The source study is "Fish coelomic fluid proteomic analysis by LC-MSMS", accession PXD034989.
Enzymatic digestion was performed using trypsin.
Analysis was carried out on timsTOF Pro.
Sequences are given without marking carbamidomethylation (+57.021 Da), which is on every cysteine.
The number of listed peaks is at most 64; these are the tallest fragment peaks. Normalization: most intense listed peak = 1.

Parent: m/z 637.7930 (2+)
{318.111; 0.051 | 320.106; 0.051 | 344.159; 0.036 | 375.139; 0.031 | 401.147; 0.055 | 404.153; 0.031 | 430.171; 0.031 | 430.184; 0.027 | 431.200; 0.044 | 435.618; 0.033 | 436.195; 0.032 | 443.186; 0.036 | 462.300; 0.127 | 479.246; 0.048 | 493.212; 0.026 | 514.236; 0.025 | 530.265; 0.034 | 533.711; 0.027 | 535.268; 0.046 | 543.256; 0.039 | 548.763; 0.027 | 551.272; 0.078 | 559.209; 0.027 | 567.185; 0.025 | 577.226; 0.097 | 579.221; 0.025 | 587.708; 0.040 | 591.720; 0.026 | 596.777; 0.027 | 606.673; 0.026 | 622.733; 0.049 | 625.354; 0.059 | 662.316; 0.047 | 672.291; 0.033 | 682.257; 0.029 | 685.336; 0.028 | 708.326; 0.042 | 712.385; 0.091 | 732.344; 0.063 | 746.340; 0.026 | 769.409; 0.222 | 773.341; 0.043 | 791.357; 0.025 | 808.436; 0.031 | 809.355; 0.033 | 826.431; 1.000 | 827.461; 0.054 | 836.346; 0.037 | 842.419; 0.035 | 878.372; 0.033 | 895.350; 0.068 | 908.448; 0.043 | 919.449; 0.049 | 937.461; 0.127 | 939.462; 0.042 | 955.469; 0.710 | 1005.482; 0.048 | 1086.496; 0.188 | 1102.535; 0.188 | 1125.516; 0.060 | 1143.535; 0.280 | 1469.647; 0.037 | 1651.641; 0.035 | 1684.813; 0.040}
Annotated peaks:
462.300,y4
625.354,y5 +Y
712.385,y6 +S
769.409,y7 +G
826.431,y8 +G
955.469,y9 +E
1086.496,y10 +M
1143.535,y11 +G
320.106,b3 +MGM
937.461,y9-18
1125.516,y11-18
318.111,internal GME
479.246,internal YTLT
Proposed sequence: MGMEGGSYTLTK, 99%
Mods: none; Bonds covered: 8 of 11; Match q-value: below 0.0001; Neutral mass: 1273.571 Da; Order not fixed by the main ion series: T9-K12